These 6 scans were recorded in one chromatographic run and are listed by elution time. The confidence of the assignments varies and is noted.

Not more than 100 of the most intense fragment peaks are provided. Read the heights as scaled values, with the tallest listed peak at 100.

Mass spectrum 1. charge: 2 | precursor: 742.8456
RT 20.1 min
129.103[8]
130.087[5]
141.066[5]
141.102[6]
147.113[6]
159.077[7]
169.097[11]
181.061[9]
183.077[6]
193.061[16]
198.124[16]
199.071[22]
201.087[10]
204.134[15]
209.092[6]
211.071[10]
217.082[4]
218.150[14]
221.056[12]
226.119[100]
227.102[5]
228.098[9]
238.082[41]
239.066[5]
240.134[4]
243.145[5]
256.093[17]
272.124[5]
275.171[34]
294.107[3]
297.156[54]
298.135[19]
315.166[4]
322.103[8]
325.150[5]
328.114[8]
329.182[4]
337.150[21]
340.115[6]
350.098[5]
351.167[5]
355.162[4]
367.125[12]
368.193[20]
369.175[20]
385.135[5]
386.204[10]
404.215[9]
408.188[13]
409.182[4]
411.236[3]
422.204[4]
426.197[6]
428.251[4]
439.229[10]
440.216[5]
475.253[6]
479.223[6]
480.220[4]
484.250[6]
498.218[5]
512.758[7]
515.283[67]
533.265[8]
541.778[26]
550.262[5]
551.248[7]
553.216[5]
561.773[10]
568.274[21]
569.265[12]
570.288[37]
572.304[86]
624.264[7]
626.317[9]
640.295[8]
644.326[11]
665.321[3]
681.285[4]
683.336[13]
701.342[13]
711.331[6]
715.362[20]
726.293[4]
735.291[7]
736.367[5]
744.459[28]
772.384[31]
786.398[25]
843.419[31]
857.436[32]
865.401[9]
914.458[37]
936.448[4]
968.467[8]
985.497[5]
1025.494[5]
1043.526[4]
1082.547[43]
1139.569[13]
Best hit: ESEPQAAAEPAE[+57.0215]AK
Assignment confidence: likely, 70%
Could also be: -
Fragment matches:
m/z 572.304: y5
m/z 297.156: int PQA
m/z 914.458: y9
m/z 570.288: y11++
m/z 772.384: y7
m/z 843.419: y8
m/z 199.071: b2-H2O
m/z 568.274: int PQAAAE
m/z 337.150: int EPQ-H2O
m/z 368.193: int PQAA
m/z 369.175: int AAEP
m/z 218.150: y2
m/z 683.336: y6-H2O
m/z 1139.569: y11
m/z 701.342: y6
m/z 561.773: y11-NH3++
m/z 439.229: int PQAAA
m/z 386.204: y3-H2O
m/z 404.215: y3
m/z 328.114: b3-H2O
m/z 129.103: y1-H2O
m/z 624.264: b6-H2O
m/z 512.758: y10-H2O++
m/z 147.113: y1
m/z 426.197: int EPQA
m/z 475.253: y4
m/z 130.087: y1-NH3
m/z 1025.494: y10-NH3
m/z 272.124: int AAE
m/z 217.082: b2
m/z 355.162: int EPQ

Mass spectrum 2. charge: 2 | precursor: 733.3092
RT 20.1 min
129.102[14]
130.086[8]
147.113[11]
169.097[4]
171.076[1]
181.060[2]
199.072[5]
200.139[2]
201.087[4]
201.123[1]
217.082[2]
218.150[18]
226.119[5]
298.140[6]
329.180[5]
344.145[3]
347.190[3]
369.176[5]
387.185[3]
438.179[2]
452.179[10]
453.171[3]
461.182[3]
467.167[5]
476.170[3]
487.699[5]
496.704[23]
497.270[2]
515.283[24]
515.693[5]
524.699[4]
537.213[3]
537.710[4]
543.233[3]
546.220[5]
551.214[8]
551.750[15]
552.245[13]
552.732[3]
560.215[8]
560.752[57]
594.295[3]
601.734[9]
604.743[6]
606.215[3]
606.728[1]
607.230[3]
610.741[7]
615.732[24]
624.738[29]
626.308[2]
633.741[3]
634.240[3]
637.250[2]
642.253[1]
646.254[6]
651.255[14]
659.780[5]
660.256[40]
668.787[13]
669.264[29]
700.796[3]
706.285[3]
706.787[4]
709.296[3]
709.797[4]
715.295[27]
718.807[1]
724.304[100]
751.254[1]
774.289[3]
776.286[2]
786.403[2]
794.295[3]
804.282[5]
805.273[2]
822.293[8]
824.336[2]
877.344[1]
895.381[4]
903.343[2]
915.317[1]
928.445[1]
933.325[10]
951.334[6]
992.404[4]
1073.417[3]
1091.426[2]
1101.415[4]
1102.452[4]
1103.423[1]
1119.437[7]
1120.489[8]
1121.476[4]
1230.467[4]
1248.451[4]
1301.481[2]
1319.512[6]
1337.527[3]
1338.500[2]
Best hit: no confident match

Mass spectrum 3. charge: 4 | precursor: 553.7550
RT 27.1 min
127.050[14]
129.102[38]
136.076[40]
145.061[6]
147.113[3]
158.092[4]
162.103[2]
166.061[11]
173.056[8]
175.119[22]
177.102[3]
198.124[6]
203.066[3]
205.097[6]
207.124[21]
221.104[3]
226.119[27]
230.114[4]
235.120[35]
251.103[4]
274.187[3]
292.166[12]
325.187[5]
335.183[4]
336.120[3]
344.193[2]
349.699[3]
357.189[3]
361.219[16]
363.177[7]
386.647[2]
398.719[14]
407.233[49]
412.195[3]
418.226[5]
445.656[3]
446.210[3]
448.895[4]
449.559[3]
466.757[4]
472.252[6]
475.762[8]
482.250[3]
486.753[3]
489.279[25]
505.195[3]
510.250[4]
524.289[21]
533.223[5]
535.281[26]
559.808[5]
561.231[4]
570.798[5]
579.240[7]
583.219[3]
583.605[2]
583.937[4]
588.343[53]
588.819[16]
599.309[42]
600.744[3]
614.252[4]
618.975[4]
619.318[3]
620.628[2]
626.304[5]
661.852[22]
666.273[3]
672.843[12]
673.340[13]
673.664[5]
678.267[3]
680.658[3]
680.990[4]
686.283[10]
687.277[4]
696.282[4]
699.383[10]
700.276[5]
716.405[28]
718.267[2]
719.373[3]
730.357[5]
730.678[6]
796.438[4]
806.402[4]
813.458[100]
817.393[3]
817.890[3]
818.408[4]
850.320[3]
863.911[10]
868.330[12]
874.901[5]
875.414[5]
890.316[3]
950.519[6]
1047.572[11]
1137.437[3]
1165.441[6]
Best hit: GDYKDSSDFGAPHPQVQSVR, carrying a sodium ion in place of a proton (+21.982 Da) at an undetermined site
Assignment confidence: very likely, 90%
Could also be: -
Source protein: Beta-crystallin B2 (CRYBB2, P43320)
Fragment matches:
m/z 813.458: y7
m/z 588.343: y5
m/z 407.233: y7++
m/z 136.076: immonium Y
m/z 235.120: int PH
m/z 716.405: y6
m/z 226.119: int PQ
m/z 489.279: y4
m/z 175.119: y1
m/z 661.852: y12++
m/z 524.289: y9++
m/z 207.124: int PH-CO
m/z 361.219: y3
m/z 398.719: y7-NH3++
m/z 292.166: int YK
m/z 1047.572: y9
m/z 699.383: y6-NH3
m/z 475.762: y8++
m/z 173.056: b2
m/z 579.240: b5
m/z 363.177: int HPQ
m/z 198.124: int PQ-CO
m/z 1165.441: b11
m/z 950.519: y8
m/z 472.252: y4-NH3
m/z 145.061: a2
m/z 205.097: int FG
m/z 325.187: int PQV
m/z 700.276: b13++
m/z 626.304: y17+++
m/z 874.901: y16++
m/z 730.357: y13++
m/z 559.808: y10++
m/z 583.937: y16+++ isotope
m/z 680.990: y18+++ isotope
m/z 561.231: b5-H2O
m/z 796.438: y7-NH3
m/z 158.092: y1-NH3
m/z 466.757: y8-H2O++
m/z 445.656: b8++
m/z 274.187: y2
m/z 177.102: int FG-CO
m/z 890.316: b8
m/z 680.658: y18+++
m/z 817.890: y15++ isotope
m/z 583.219: b11++
m/z 349.699: y6-H2O++
m/z 203.066: int DS
m/z 666.273: b6
m/z 336.120: b3
m/z 817.393: y15++
m/z 344.193: y3-NH3
m/z 583.605: y16+++

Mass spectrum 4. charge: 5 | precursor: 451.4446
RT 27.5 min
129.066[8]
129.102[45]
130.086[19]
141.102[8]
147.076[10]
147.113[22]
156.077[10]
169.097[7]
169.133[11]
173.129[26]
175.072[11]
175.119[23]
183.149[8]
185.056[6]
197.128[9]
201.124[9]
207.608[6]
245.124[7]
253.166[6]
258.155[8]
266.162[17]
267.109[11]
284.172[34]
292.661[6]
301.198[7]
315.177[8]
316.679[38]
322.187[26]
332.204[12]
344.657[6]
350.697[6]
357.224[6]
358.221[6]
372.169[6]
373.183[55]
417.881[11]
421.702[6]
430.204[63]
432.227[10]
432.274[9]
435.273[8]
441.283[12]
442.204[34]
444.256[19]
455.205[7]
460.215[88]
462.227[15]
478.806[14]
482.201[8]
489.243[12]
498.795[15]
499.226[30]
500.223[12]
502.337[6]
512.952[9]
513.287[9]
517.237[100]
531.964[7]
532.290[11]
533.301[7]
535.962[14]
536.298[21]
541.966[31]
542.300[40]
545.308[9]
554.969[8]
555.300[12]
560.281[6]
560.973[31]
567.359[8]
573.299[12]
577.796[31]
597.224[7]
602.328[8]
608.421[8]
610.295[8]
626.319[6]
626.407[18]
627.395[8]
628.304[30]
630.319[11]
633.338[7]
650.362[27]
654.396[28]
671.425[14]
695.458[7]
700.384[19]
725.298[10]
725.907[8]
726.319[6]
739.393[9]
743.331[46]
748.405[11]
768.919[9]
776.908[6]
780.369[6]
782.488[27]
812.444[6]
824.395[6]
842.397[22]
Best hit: [+57.0215]-RTDSLSSLRPIKVDSQEHK
Assignment confidence: toss-up, 60%
Could also be: RTD[+57.0215]SLSSLRPIKVDSQEHK [long shot, 5%]
The fragments leave the site open.
Fragment matches, taking the likeliest candidate:
m/z 517.237: b4
m/z 430.204: b3
m/z 743.331: y6
m/z 129.102: y1-H2O
m/z 542.300: y9++
m/z 284.172: y2
m/z 541.966: y14+++
m/z 628.304: y5
m/z 499.226: b4-H2O
m/z 147.113: y1
m/z 842.397: y7
m/z 130.086: y1-NH3
m/z 444.256: int SSLR
m/z 266.162: y2-H2O
m/z 489.243: a4
m/z 630.319: b5
m/z 768.919: y13++
m/z 513.287: y13+++ isotope
m/z 512.952: y13+++
m/z 602.328: a5
m/z 315.177: b2
m/z 610.295: y5-H2O
m/z 482.201: int SQEH
m/z 372.169: y6++
m/z 812.444: y14++
m/z 357.224: int SLR
m/z 824.395: y7-H2O
m/z 421.702: y7++

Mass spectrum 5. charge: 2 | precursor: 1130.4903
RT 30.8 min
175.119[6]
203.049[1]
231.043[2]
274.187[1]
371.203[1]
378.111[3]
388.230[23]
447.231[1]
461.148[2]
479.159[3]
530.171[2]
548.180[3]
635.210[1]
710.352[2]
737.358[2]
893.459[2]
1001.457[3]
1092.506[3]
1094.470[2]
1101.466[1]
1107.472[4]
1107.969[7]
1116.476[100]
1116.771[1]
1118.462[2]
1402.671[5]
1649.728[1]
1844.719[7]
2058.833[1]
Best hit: M[+15.9949]E[-18.0106]FTSSC[+57.0215]PNVSERSFDNVR
Assignment confidence: long shot, 35%
Could also be: -
Fragment matches:
m/z 388.230: y3
m/z 175.119: y1
m/z 1402.671: y12-NH3
m/z 1001.457: y17++
m/z 1092.506: y9-NH3
m/z 710.352: y12++
m/z 737.358: y6
m/z 893.459: y7
m/z 371.203: y3-NH3
m/z 274.187: y2
m/z 1649.728: y14-NH3

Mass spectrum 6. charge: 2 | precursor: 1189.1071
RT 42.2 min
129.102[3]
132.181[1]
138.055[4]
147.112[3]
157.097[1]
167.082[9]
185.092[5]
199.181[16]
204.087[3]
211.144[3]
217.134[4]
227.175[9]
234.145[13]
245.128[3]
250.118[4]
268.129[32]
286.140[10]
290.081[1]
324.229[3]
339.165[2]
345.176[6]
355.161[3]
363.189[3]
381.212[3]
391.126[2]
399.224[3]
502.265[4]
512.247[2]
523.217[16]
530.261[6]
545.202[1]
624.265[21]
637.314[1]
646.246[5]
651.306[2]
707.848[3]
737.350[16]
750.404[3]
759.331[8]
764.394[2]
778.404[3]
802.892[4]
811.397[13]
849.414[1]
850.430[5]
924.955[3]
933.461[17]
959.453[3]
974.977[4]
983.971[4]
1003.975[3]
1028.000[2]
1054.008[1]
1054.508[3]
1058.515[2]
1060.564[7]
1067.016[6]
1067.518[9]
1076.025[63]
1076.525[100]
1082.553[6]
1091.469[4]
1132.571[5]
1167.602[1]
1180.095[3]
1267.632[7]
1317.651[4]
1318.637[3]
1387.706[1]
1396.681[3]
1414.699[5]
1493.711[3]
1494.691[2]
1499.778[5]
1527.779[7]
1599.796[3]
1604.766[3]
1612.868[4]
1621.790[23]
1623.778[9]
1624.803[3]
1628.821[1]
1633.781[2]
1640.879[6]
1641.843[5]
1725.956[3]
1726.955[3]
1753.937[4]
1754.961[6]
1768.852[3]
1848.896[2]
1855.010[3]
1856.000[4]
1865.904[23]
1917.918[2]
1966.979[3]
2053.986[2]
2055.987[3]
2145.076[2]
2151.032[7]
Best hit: none found

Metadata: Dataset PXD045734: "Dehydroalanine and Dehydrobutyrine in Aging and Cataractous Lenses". The analysed material came from Homo sapiens. Lens regions homogenized and split into water-soluble, urea-soluble and urea-insoluble fractions; reduced, alkylated, trypsin-digested, STAGE-tip cleaned; nanoLC C18 90-min gradient, Q Exactive Plus, data-dependent HCD MS/MS. Digest: trypsin. MS/MS fragmentation: HCD.